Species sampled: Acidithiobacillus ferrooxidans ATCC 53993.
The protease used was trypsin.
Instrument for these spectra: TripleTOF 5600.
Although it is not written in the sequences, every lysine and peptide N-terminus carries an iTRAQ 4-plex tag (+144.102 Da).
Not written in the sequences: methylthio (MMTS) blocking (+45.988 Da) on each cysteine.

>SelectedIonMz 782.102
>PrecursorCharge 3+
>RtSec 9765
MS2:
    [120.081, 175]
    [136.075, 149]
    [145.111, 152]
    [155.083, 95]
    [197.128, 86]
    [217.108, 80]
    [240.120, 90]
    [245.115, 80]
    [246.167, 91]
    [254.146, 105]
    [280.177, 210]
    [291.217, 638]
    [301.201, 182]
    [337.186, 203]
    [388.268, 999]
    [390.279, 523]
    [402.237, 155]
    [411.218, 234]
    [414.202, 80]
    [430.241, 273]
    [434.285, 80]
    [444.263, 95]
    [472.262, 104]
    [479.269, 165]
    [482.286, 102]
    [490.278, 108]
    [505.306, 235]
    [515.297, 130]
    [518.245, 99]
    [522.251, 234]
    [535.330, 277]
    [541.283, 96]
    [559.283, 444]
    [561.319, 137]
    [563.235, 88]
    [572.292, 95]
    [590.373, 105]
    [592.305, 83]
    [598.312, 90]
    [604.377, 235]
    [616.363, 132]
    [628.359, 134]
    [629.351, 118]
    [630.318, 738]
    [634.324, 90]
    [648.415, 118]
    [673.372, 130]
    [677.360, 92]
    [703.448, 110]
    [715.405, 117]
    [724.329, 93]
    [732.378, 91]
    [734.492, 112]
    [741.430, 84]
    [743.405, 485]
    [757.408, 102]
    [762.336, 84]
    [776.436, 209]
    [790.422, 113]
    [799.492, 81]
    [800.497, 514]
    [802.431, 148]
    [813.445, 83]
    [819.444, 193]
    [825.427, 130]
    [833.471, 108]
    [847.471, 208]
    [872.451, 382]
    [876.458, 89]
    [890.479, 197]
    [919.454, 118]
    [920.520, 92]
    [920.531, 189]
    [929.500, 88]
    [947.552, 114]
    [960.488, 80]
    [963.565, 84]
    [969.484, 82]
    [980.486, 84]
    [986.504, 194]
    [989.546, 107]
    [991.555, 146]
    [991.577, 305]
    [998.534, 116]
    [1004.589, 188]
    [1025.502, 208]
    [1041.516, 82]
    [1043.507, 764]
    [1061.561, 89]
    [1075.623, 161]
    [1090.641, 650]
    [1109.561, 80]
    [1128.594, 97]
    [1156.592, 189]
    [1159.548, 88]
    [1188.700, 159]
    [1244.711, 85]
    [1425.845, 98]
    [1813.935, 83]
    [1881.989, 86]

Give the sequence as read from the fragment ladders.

The precursor, m/z 782.102 with charge state 3+, has neutral mass 2343.284 Da.

y ladder as read from the C-terminus, with water plus a proton (19.018) as the base:
y1 291.217: +272.199 = K(+144.10)
y2 390.279: +99.062 = V
y3 505.306: +115.027 = D
y4 604.377: +99.071 = V
y5 703.448: +99.071 = V
y6 800.497: +97.049 = P
y7 947.552: +147.055 = F
y8 1004.589: +57.037 = G
y9 1075.623: +71.034 = A
y10 1188.700: +113.077 = L/I
Mass difference, last y ion to MH+: 1155.59 = residues left unassigned

Reading the b ions from the N-terminus, with a proton (1.007) as the start:
b(n) 301.201: +300.194 = a gap that may be R, or G + V, after taking off the terminal +144.10 (this step gives no order)
b(n) 430.241: +129.040 = E
b(n) 559.283: +129.042 = E
b(n) 630.318: +71.035 = A
b(n) 743.405: +113.087 = L/I
b(n) 872.451: +129.046 = E
b(n) 986.504: +114.053 = N
b(n) 1043.507: +57.003 = G
b(n) 1156.592: +113.085 = L/I

These singly charged ions give only part of the sequence: {300.194}EEALENGLLAGFPVVDVK. Mass does not tell L from I, so L stands for either.

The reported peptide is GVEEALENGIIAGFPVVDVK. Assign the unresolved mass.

[iTRAQ4plex]-GV accounts for the 300.194 gap (calc. 300.192).
Its calculated mass is 2343.293 Da, and the precursor gives 2343.284.

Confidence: high
What each peak is:
mz,ion
120.081,immonium F
145.111,tag ion
197.128,PV internal
291.217,y1+
301.201,b2+
390.279,y2+
430.241,b3+
505.306,y3+
559.283,b4+
604.377,y4+
630.318,b5+
703.448,y5+
715.405,a6+
743.405,b6+
776.436,p-NH3+++
800.497,y6+
872.451,b7+
947.552,y7+
986.504,b8+
1004.589,y8+
1025.502,b9-H2O+
1043.507,b9+
1075.623,y9+
1128.594,a10+
1156.592,b10+
1188.700,y10+